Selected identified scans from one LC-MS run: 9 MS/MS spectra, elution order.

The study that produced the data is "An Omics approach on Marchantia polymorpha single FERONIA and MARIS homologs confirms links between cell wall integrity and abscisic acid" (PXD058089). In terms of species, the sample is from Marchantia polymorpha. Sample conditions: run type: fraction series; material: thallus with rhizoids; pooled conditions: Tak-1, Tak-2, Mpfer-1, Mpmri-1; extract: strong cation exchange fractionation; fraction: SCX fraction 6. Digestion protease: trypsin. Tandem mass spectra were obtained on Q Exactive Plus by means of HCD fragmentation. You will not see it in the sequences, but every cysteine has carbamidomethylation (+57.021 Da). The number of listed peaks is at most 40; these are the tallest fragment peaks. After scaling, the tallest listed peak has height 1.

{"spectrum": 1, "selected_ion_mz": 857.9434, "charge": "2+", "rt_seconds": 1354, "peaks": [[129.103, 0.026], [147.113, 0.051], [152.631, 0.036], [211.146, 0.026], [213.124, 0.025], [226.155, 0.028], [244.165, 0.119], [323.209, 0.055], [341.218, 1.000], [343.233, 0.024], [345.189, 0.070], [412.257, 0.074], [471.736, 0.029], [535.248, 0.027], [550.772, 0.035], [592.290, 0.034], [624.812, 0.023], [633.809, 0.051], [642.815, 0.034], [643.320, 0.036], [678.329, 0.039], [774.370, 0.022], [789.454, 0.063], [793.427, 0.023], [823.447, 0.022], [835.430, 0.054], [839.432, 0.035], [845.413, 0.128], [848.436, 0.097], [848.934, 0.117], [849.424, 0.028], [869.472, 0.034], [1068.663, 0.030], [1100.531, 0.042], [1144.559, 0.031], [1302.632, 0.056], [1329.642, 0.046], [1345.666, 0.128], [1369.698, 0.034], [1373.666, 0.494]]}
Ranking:
* TSRPSSSAAPASTTAPPK via the M+1 peak: very high, 99%
Interpreted peaks:
341.218	y3+
1373.666	b15+
845.413	b9+
1345.666	a15+
244.165	y2+
848.934	p-NH3++
848.436	p-H2O++
412.257	y4+
345.189	b3+
1302.632	b14+
323.209	y3-H2O+
147.113	y1+
1100.531	b12+
678.329	b15-H2O++
643.320	b14-H2O++ iso1
550.772	b12++
642.815	b14-H2O++
592.290	b13-H2O++
869.472	y9+
1369.698	y15+
471.736	b10++
226.155	y2-H2O+
129.103	y1-H2O+
774.370	b8+

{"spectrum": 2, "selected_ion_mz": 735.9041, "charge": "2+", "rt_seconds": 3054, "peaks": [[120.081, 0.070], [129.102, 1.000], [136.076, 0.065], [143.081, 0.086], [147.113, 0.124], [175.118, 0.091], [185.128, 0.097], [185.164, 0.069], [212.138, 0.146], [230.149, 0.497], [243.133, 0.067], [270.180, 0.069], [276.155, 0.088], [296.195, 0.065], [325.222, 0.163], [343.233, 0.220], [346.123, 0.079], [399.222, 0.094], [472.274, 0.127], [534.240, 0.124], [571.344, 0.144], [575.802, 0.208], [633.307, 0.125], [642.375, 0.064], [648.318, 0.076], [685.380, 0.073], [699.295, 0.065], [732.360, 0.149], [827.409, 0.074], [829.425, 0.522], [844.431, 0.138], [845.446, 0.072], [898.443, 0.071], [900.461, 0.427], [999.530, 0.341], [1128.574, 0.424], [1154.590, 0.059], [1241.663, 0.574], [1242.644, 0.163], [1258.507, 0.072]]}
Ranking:
* TKLEVAPVVEEEK: very high, 99%
Interpreted peaks:
129.102	y1-H2O+
1241.663	y11+
829.425	y7+
230.149	b2+
900.461	y8+
1128.574	y10+
999.530	y9+
343.233	b3+
325.222	b3-H2O+
212.138	b2-H2O+
571.344	b5+
472.274	b4+
633.307	y5+
534.240	y4+
147.113	y1+
276.155	y2+
685.380	y12++
243.133	internal-LE
296.195	internal-PVV
642.375	b6+

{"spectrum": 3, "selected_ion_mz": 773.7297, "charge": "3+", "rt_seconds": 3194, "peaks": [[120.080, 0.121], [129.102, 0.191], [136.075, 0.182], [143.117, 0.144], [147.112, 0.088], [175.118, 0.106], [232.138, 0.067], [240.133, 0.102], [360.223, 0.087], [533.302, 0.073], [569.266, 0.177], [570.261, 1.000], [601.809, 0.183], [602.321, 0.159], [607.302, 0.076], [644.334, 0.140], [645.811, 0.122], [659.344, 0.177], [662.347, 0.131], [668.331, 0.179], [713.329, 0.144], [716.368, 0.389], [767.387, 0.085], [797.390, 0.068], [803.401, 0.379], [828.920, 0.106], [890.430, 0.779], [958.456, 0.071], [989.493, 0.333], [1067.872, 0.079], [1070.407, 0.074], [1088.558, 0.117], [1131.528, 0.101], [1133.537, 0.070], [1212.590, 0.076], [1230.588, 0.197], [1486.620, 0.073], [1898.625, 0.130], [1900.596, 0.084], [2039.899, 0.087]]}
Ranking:
* EKFASVPSGGGGGVVVSSGGGGGAAAAK via the M+1 peak: high, 90%
Interpreted peaks:
890.430	y12+
716.368	y10+
803.401	y11+
989.493	y13+
1230.588	b14+
129.102	y1-H2O+
659.344	y9+
602.321	y8+
644.334	b6-H2O+
662.347	b6+
120.080	immonium F
1088.558	y14+
828.920	y22++
240.133	b2-H2O+
1131.528	b13+
147.112	y1+
360.223	y4+
767.387	p-H2O+++
1212.590	b14-H2O+
607.302	b14-NH3++

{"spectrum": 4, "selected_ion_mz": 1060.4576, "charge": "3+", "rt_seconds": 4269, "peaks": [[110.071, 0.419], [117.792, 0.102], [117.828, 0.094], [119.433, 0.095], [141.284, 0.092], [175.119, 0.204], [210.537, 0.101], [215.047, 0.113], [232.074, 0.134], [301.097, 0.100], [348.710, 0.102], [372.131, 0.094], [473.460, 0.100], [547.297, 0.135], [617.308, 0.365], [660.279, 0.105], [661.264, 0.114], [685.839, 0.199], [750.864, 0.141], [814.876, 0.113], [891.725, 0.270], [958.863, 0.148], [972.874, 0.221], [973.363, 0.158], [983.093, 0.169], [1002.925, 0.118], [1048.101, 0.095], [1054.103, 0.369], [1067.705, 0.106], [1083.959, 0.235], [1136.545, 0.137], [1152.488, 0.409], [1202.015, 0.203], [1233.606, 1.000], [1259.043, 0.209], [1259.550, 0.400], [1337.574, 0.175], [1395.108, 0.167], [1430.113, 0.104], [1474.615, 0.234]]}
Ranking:
* ACSADGVNVHYMEDEEHPTGTCAVLVCR via the M+2 peak: high, 85%
* another sequence or form: very low, 15%
Interpreted peaks:
1233.606	y11+
110.071	immonium H
1152.488	y19++
1259.550	y21++ iso1
1054.103	p-NH3+++
617.308	y11++
1083.959	y18++
972.874	b17++
1259.043	y21++
175.119	y1+
1202.015	y20++
685.839	y12++
1136.545	y10+
547.297	y4+
232.074	b2+
661.264	b7+
814.876	y14++
1430.113	y25++
301.097	b3-H2O+
372.131	b4-H2O+

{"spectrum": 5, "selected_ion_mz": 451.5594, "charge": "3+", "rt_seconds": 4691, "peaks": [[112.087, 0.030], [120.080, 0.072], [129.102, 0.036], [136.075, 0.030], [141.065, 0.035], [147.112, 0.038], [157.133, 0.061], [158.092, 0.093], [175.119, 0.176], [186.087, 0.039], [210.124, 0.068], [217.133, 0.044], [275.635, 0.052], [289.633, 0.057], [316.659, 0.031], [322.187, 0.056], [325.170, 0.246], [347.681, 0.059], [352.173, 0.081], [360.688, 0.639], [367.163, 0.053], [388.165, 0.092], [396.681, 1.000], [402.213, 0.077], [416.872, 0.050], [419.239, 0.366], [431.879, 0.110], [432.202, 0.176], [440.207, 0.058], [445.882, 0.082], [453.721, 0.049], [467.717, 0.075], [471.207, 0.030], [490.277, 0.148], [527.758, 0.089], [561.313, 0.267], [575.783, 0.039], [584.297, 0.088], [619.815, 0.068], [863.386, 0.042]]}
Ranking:
* NAIIQVDAAPFR, carrying a calcium ion in place of two protons (+37.947 Da) at an undetermined site: high, 90%
Interpreted peaks:
419.239	y3+
561.313	y5+
175.119	y1+
490.277	y4+
158.092	a2+
527.758	y9++
584.297	y10++
445.882	p-NH3+++
352.173	y9+++
402.213	y3-NH3+
120.080	immonium F
210.124	y3++
619.815	y11++
322.187	y2+
863.386	b8+
186.087	b2+
575.783	y10-NH3++
471.207	y8++
112.087	immonium R-NH3

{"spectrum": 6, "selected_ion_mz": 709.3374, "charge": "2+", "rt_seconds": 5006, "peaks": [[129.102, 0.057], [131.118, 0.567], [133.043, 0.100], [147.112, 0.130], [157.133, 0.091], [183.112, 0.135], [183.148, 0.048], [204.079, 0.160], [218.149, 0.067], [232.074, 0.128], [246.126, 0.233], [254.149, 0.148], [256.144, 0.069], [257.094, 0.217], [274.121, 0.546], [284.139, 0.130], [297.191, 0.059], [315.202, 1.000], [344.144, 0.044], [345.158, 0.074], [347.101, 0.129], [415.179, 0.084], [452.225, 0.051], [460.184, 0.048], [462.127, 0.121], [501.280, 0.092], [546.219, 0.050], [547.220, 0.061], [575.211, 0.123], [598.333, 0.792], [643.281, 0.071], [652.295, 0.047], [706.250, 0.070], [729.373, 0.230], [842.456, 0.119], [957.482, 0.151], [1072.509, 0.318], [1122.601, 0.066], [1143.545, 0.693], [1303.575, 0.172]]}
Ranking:
* ICADDLMPWPAK via the M+1 peak: very high, 99%
Interpreted peaks:
315.202	y3+
598.333	y5+
1143.545	y10+
274.121	b2+
1072.509	y9+
246.126	a2+
729.373	y6+
1303.575	y11+
204.079	internal-CA-CO
957.482	y8+
147.112	y1+
284.139	internal-PW
347.101	internal-CAD
232.074	internal-CA
575.211	b5+
462.127	internal-CADD
842.456	y7+
133.043	immonium C(cam)
501.280	y4+
415.179	internal-MPW
345.158	b3+
643.281	y11-H2O++
256.144	internal-PW-CO
218.149	y2+
547.220	a5+
297.191	y3-H2O+
129.102	y1-H2O+
452.225	internal-PWPA
460.184	b4+
652.295	y11++
344.144	internal-DDL

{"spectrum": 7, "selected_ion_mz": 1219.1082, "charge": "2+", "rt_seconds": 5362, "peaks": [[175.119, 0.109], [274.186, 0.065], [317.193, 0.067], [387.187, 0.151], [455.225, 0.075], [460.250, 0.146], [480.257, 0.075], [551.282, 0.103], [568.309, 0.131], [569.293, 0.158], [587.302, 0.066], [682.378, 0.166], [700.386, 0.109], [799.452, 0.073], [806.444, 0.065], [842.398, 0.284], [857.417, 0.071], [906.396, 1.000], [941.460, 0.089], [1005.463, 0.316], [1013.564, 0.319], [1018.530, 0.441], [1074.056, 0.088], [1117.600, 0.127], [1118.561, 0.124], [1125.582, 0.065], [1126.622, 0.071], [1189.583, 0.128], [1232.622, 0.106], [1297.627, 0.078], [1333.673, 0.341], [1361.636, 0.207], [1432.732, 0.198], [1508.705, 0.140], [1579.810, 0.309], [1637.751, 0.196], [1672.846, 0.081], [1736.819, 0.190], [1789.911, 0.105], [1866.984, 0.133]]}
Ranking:
* LGSEITVVEFGDAIVPSM[+15.9949]DGEVR via the M+1 peak: high, 95%
Interpreted peaks:
906.396	y8+
1005.463	y9+
842.398	y8-CH4SO+
1361.636	y13+
1637.751	y15+
1736.819	y16+
682.378	b7-H2O+
387.187	b4+
460.250	y4+
1508.705	y14+
1189.583	y11+
1118.561	y10+
700.386	b7+
175.119	y1+
941.460	y9-CH4SO+
799.452	b8+
274.186	y2+
1125.582	y11-CH4SO+

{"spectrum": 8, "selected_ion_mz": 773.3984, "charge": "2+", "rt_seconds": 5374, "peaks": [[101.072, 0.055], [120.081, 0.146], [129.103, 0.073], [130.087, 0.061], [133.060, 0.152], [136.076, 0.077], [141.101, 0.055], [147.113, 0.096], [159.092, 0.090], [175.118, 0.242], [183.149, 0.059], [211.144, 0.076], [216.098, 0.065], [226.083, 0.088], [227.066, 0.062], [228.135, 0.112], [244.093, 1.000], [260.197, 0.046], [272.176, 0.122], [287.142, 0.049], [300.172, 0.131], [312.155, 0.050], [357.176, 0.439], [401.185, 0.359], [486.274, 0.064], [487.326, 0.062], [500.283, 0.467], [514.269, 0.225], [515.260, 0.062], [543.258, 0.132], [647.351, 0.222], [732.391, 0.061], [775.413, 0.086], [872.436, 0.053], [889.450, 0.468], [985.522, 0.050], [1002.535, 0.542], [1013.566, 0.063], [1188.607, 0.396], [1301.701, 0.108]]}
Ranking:
* DQLWLNQFPLDR via the M+1 peak: very high, 99%
Interpreted peaks:
244.093	b2+
1002.535	y8+
889.450	y7+
500.283	y4+
357.176	b3+
1188.607	y9+
175.118	y1+
647.351	y5+
120.081	immonium F
543.258	b4+
300.172	internal-LW
272.176	internal-LW-CO
228.135	internal-LN
1301.701	y10+
159.092	immonium W
226.083	b2-H2O+
775.413	y6+
211.144	internal-PL
216.098	a2+
486.274	internal-QFPL
515.260	a4+
227.066	b2-NH3+
183.149	internal-PL-CO
101.072	immonium Q
872.436	y7-NH3+
985.522	y8-NH3+

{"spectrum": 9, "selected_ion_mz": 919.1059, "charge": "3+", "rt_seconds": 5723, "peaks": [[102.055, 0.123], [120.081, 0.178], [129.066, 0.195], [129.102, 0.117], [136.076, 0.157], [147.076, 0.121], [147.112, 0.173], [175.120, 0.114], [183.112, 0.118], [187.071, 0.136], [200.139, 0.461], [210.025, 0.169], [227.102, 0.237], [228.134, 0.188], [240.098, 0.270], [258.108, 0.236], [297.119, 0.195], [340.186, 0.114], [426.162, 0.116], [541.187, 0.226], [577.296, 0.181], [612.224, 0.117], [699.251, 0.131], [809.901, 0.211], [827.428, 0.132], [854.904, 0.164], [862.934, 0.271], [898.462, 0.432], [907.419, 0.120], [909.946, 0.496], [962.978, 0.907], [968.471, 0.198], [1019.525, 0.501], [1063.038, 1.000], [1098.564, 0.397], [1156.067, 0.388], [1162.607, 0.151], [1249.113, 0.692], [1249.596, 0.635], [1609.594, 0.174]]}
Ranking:
* EQGEDASIEAAVEAIGECLREPAGPR via the M+1 peak: high, 90%
Interpreted peaks:
1063.038	y20++
962.978	y18++
1249.113	y24++
1019.525	y19++
898.462	y17++
1098.564	y21++
1156.067	y22++
862.934	y16++
240.098	b2-H2O+
227.102	internal-EP
258.108	b2+
541.187	b5-H2O+
129.066	internal-AG
297.119	b3-H2O+
187.071	internal-GE
827.428	y15++
699.251	b7-H2O+
102.055	a1+
612.224	b6-H2O+
426.162	b4-H2O+
175.120	y1+